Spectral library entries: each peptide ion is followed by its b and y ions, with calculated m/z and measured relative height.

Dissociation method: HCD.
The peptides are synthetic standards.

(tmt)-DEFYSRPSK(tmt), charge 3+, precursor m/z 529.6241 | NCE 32
560.36 (100) "y3"; 514.26 (78) "b6^2"; 557.32 (31) "y7^2"; 621.84 (31) "y8^2"
280.68 (30) "y3^2"; 621.31 (29) "b3"; 474.24 (22) "b2"; 345.20 (16) "b1"
784.37 (15) "b4"; 463.31 (13) "y2"; 376.28 (11) "y1"; 871.40 (6) "b5"
402.25 (4) "y5^2"; 483.78 (4) "y6^2"; 606.30 (4) "b8^2"; 358.73 (3) "y4^2"

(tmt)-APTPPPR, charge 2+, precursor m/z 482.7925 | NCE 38
499.31 (100) "b3"; 301.21 (81) "b1"; 664.38 (74) "y6"; 466.28 (49) "y4"
175.12 (25) "y1"; 369.22 (7) "y3"; 272.17 (6) "y2"; 233.64 (4) "y4^2"
398.26 (4) "b2"; 567.32 (4) "y5"

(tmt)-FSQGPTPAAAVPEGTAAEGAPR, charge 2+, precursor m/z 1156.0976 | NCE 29
1055.51 (100) "y11"; 1256.68 (70) "b11"; 1464.74 (50) "y16"; 847.45 (41) "b6"
1157.62 (34) "b10"; 400.23 (32) "y4"; 592.33 (32) "b3"; 649.35 (30) "b4"
1719.87 (28) "y19"; 829.42 (27) "y9"; 1225.62 (23) "y13"; 464.27 (22) "b2"
377.24 (20) "b1"; 1086.58 (19) "b9"; 1296.65 (18) "y14"; 1662.84 (18) "y18"
1015.54 (17) "b8"; 1154.58 (17) "y12"; 272.17 (10) "y2"; 1934.96 (9) "y21"
175.12 (8) "y1"; 1482.78 (8) "b13"; 1847.92 (7) "y20"; 671.35 (5) "y7"
1911.96 (5) "b18"; 1367.69 (4) "y15"; 1539.80 (4) "b14"; 529.27 (3) "y5"
746.40 (3) "b5"

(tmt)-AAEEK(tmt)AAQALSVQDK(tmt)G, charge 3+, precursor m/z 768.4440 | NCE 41
433.30 (100) "y2"; 629.36 (79) "b8^2"; 664.88 (49) "b9^2"; 565.33 (35) "b7^2"
301.21 (30) "b1"; 676.38 (29) "y4"; 529.82 (28) "b6^2"; 862.48 (27) "y6"
494.30 (22) "b5^2"; 630.33 (22) "b4"; 501.29 (21) "b3"; 548.32 (20) "y3"
721.42 (20) "b10^2"; 372.24 (18) "b2"; 764.94 (15) "b11^2"; 775.45 (14) "y5"
975.57 (13) "y7"; 1046.60 (11) "y8"; 987.59 (7) "b5"; 1058.62 (7) "b6"
1174.66 (7) "y9"; 1245.70 (6) "y10"; 1257.72 (5) "b8"; 1129.66 (4) "b7"
1316.74 (4) "y11"; 936.02 (3) "b14^2"; 1328.76 (3) "b9"; 837.50 (2) "y12^2"
878.50 (2) "b13^2"; 902.02 (2) "y13^2"

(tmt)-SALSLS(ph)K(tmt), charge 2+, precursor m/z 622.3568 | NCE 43
388.24 (100) "b2"; 317.20 (72) "b1"; 501.32 (58) "b3"; 588.36 (49) "b4"
376.28 (41) "y1"; 701.44 (10) "b5"

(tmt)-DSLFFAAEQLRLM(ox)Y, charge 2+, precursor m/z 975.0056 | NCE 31
345.20 (100) "b1"; 692.38 (89) "b4"; 545.31 (83) "b3"; 839.45 (76) "b5"
432.23 (60) "b2"; 754.41 (58) "b11^2"; 1110.57 (47) "b8"; 910.49 (46) "b6"
884.47 (33) "b13^2"; 981.52 (32) "b7"; 810.95 (27) "b12^2"; 1257.63 (17) "y10"
1039.52 (16) "y8"; 329.12 (13) "y2"; 968.49 (13) "y7"; 1238.63 (11) "b9"
598.30 (9) "y4"; 1404.70 (9) "y11"; 711.39 (8) "y5"; 442.20 (7) "y3"
1351.71 (5) "b10"; 182.08 (3) "y1"; 1604.81 (3) "y13"